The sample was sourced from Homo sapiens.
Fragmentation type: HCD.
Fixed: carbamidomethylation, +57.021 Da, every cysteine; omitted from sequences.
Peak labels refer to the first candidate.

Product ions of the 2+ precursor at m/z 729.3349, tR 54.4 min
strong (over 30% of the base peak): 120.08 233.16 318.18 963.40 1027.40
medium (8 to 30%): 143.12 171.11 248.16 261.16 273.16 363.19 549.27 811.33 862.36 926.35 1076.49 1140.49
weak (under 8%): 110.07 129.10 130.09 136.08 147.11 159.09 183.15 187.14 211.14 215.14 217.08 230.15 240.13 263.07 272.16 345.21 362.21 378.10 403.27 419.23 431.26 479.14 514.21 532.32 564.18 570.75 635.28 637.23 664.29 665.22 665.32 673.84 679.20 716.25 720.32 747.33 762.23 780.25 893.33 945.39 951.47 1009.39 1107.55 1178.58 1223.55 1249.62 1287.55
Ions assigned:
120.08: imm. F
129.10: y(1)-H2O
130.09: y(1)-NH3
143.12: a(2)
147.11: y(1)
159.09: imm. W
171.11: b(2)
187.14: int(IT-CO)
215.14: int(IT)
217.08: int(TD)
230.15: y(2)-H2O
233.16: int(LF-CO)
248.16: y(2)
261.16: int(LF)
263.07: int(DM[+15.9949])
318.18: b(3)
362.21: int(FIT)
363.19: y(3)
378.10: int(DM[+15.9949]D)
403.27: a(4)
431.26: b(4)
479.14: int(TDM[+15.9949]D)
514.21: y(8)^2
532.32: b(5)
549.27: y(4)
564.18: int(DM[+15.9949]DW)
570.75: y(9)^2
635.28: y(10)-H2O^2
664.29: y(5)
747.33: y(6)-CH4SO
811.33: y(6)
862.36: y(7)-CH4SO
926.35: y(7)
963.40: y(8)-CH4SO
1009.39: y(8)-H2O
1027.40: y(8)
1076.49: y(9)-CH4SO
1140.49: y(9)
1223.55: y(10)-CH4SO
1287.55: y(10)
What it could be:
* GLFITDM[+15.9949]DWDTK (prob. 99%)
Mods: oxidation on M7; Mass error: +0.6 ppm; Intensity explained: 88%; Cleavages seen: 10 of 11; Organism: Homo sapiens; Order taken from the database: G1-L2